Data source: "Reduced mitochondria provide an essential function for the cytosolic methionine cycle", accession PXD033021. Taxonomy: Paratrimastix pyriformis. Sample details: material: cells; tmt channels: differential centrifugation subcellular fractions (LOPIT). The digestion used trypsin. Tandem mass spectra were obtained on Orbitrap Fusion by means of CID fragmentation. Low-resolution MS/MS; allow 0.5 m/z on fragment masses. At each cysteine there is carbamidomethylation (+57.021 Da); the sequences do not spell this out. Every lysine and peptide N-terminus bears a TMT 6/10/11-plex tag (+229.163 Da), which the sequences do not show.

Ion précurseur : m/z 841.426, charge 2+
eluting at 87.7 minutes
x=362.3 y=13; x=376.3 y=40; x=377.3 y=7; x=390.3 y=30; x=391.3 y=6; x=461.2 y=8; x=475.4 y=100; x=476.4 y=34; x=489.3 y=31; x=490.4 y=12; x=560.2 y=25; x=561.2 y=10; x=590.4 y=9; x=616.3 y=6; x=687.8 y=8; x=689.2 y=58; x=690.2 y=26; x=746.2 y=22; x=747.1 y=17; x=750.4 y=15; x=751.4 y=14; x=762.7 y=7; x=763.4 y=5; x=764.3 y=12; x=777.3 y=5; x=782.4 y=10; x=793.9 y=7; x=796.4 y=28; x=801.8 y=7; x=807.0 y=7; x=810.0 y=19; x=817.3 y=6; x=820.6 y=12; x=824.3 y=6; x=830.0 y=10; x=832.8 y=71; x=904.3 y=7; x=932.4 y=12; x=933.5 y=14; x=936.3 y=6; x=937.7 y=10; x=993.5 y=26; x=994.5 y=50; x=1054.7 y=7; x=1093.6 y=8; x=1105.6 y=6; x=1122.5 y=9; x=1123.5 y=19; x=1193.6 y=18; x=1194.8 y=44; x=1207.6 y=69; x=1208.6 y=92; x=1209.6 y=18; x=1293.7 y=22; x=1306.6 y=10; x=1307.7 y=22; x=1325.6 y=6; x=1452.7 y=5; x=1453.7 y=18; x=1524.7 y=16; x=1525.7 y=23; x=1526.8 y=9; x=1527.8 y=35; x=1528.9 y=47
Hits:
* CVAEGWCDVK (99%)
Calculated mass: 1680.8369 Da | Explained intensity: 50% | Bond coverage: 9 of 9 | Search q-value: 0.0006 | Precursor neutral mass: 1680.837 Da | Stretches of unproven order: none
Matched peaks: 475.4 y2+ | 832.8 parent-H2O++ | 1207.6 b8+ | 689.2 b4+ | 376.3 y1+ | 476.4 y2+ iso1 | 489.3 b2+ | 390.3 b1+ | 993.5 y6+ | 690.2 b4+ iso1 | 560.2 b3+ | 746.2 b5+ | 1193.6 y8+ | 750.4 y4+ | 362.3 a1+ | 932.4 b6+ | 490.4 b2+ iso1 | 561.2 b3+ iso1 | 1306.6 b9+ | 590.4 y3+ | 1122.5 y7+ | 461.2 a2+ | 377.3 y1+ iso1 | 1105.6 y7-NH3+ | 391.3 b1+ iso1